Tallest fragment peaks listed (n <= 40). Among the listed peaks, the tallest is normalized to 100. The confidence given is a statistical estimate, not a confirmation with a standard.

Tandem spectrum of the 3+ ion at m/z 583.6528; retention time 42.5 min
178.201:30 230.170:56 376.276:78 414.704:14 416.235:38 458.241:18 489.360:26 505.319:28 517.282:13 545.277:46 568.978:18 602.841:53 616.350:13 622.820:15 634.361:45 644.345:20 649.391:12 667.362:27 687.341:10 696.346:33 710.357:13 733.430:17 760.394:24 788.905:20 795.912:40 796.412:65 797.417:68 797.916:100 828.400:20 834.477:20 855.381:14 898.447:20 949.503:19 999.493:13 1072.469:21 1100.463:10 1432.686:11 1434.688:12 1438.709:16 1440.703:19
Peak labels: y1 (376.276), y2 (505.319), y3 (634.361), y4 (733.430), y5 (834.477), y6 (949.503), y8++ (602.841), y9++ (667.362), b2 (416.235), b3 (545.277), b4 (644.345), b6++ (458.241), b9++ (622.820), b10++ (687.341), y3-H2O (616.350), b6-NH3 (898.447), b7-NH3 (999.493), a3 (517.282), tag ion (230.170)
Top hit: (+229.16)-ADEVRDTVEEK(+229.16)
How sure: 0.99
Modifications: a TMT 6/10/11-plex tag on the N-terminus and a TMT 6/10/11-plex tag on K11
Theoretical neutral mass: 1747.9358 Da
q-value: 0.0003
From protein: BRCA1-associated protein (Brap, Q99MP8)
Organism: Mus musculus
Precursor neutral mass: 1747.937 Da

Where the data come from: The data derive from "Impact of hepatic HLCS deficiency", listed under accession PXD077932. organism=Mus musculus. Peptides were generated by digestion with trypsin. Fragmentation by HCD; spectra measured on Orbitrap Fusion Lumos.